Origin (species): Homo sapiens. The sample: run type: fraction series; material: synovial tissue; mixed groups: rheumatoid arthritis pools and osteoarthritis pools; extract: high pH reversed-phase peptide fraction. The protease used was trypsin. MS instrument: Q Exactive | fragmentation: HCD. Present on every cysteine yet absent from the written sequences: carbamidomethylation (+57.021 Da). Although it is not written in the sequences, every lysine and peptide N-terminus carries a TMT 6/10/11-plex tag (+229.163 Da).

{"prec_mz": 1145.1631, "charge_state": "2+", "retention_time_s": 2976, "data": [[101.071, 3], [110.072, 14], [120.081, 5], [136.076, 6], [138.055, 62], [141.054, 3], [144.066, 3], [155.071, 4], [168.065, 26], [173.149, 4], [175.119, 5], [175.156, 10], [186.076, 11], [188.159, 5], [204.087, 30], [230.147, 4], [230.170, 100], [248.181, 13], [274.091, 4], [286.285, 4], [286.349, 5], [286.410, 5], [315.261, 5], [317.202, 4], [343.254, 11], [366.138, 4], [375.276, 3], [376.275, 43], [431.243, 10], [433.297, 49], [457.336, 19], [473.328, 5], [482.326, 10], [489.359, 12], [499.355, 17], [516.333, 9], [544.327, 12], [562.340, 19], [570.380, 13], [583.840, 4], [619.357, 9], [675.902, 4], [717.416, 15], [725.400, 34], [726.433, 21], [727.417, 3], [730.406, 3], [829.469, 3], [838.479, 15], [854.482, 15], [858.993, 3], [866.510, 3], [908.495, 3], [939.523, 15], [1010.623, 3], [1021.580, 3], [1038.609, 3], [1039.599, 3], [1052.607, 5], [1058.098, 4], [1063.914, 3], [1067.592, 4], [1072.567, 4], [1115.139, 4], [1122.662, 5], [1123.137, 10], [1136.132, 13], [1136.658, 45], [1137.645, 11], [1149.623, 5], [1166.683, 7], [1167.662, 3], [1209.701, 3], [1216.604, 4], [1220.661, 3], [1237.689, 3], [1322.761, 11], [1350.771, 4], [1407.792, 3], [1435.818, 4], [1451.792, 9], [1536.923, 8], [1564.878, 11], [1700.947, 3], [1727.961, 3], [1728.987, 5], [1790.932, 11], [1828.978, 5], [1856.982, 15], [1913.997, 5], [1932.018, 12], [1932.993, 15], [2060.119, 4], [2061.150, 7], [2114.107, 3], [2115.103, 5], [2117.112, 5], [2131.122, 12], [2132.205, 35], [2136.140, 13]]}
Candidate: LRPEEALQALTIYEGK
Confidence: 0.99
Mods: only the fixed ones | Molecular formula: C98[13C]8H175N23[15N]2O30 | Share of listed intensity explained: 47% | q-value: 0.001 | Protein: Cytoplasmic dynein 1 heavy chain 1 (DYNC1H1, Q14204) | Taxon: Homo sapiens | Measured neutral mass: 2288.312 Da | Residues the ladder does not order: P3-E4, A6-L7
Fragment ions:
101.071,Imm-Q
136.076,Imm-Y
230.170,tag ion
315.261,a1
343.254,b1
376.275,y1
433.297,y2
482.326,b2-17
499.355,b2
544.327,y3-18
562.340,y3
583.840,b8^2
619.357,b9^2
675.902,b10^2
717.416,b11-18^2
725.400,y4
726.433,b11^2
838.479,y5
854.482,b5
908.495,b6-17
939.523,y6
1010.623,a7
1021.580,b7-17
1038.609,b7
1052.607,y7
1136.658,p-17^2
1166.683,b8
1220.661,b9-17
1237.689,b9
1350.771,b10
1435.818,y11
1564.878,y12
1727.961,b13